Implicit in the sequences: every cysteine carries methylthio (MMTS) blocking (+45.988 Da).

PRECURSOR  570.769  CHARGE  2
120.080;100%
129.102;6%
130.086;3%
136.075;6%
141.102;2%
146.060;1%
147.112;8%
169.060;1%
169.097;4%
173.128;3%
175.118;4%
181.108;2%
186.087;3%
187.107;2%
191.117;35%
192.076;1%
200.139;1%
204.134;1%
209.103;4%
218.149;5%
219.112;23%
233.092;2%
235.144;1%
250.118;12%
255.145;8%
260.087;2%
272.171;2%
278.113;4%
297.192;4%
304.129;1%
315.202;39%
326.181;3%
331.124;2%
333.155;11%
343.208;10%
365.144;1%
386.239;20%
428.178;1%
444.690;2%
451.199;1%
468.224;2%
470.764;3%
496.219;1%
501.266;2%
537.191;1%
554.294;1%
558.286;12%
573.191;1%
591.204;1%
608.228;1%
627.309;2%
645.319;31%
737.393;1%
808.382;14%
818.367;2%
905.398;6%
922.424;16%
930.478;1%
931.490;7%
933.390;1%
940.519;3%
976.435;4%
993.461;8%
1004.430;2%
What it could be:
#1 FANYSGDAPAK (prob. 0.99)
Formula: C51H73N13O17
Calculated mass: 1139.5247 Da
Share of listed intensity explained: 82%
Bonds covered: 10 of 10
Measured neutral mass: 1139.523 Da
Ions assigned: 120.080: immonium F | 315.202: y3 | 191.117: a2 | 645.319: y7 | 219.112: b2 | 386.239: y4 | 922.424: y9 | 808.382: y8 | 558.286: y6 | 250.118: int(NY-CO) | 333.155: b3 | 993.461: y10 | 147.112: y1 | 136.075: immonium Y | 129.102: y1-H2O | 905.398: y9-NH3 | 218.149: y2 | 169.097: int(AP) | 297.192: y3-H2O | 278.113: int(NY) | 186.087: int(AN) | 130.086: y1-NH3 | 260.087: int(SGD) | 141.102: int(AP-CO) | 331.124: int(SGDA) | 501.266: y5 | 627.309: y7-H2O | 468.224: a4 | 365.144: int(NYS) | 200.139: y2-H2O | 496.219: b4

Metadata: Origin (species): Marchantia polymorpha. Peptides were generated by digestion with trypsin. MS2 spectra: HCD, acquired on Orbitrap Exploris 480.